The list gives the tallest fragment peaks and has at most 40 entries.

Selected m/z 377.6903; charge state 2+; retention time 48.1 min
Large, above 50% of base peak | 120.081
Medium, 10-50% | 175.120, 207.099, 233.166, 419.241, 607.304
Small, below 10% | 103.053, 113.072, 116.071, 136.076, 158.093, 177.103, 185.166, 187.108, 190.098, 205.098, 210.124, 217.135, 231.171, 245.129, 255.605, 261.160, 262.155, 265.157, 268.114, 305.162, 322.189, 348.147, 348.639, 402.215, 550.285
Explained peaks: -
Possible peptides: unassigned
Neutral mass: 753.366 Da

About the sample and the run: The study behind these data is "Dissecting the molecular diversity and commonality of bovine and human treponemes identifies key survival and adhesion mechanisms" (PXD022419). enzyme=trypsin. Instrument for these spectra: Q Exactive.